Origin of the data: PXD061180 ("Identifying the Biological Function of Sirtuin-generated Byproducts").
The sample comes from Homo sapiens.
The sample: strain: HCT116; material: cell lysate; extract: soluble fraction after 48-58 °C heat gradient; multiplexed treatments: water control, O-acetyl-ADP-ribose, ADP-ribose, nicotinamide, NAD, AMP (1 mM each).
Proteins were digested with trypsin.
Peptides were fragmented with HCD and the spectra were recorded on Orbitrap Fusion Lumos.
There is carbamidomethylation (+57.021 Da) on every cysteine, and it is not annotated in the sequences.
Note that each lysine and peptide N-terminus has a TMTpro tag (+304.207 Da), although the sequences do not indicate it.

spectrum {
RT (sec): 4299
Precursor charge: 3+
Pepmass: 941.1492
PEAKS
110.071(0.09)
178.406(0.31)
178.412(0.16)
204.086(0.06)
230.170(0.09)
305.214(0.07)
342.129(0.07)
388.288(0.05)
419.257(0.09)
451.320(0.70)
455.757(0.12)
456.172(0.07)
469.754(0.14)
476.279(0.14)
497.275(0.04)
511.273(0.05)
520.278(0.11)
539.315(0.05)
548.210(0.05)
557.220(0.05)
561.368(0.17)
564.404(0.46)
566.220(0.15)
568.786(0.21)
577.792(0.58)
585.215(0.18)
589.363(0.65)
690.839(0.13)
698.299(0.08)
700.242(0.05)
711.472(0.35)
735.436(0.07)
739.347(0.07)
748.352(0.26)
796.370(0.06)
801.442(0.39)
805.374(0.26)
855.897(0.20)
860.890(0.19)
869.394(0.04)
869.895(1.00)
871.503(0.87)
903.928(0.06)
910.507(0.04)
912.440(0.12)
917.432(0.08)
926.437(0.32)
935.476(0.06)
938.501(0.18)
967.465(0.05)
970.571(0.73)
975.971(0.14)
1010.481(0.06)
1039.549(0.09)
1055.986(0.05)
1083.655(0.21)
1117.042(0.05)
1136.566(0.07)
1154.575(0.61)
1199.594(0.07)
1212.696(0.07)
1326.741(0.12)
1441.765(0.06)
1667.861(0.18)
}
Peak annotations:
- 451.32: y1
- 564.40: y2
- 711.47: y3
- 871.50: y4
- 970.57: y5
- 1083.66: y6
- 1212.70: y7
- 1326.74: y8
- 1441.77: y9
- 1667.86: y11
- 1117.04: y16^2
- 419.26: b1
- 476.28: b2
- 589.36: b3
- 801.44: b5
- 938.50: b6
- 469.75: b6^2
- 1039.55: b7
- 520.28: b7^2
- 1154.58: b8
- 577.79: b8^2
- 690.84: b10^2
- 748.35: b11^2
- 805.37: b12^2
- 869.90: b13^2
- 926.44: b14^2
- 975.97: b15^2
- 1055.99: b16^2
- 511.27: b7-H2O^2
- 1136.57: b8-H2O
- 568.79: b8-H2O^2
- 739.35: b11-H2O^2
- 796.37: b12-H2O^2
- 860.89: b13-H2O^2
- 917.43: b14-H2O^2
- 967.47: b15-NH3^2
- 561.37: a3
- 910.51: a6
- 935.48: precursor-NH3^3
- 342.13: DPE internal
- 456.17: PEDN internal
- 566.22: PDHTD internal
- 585.22: PEDNE internal
- 698.30: PEDNEI internal
- 110.07: imm. H
- 305.21: tag ion
Hits:
  NGLPDHTDPEDNEIVCFLK 99%
Elemental formula: C111[13C]14H195N27[15N]4O40S; Calculated monoisotopic mass: 2820.4249 Da; Precursor error: +0.3 ppm; Bond coverage: 16 of 18; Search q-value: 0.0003; Source protein: GTPase-activating protein and VPS9 domain-containing protein 1 (GAPVD1, Q14C86); Protein positions: 1145-1163; Protein's organism: Homo sapiens; Neutral mass: 2820.426 Da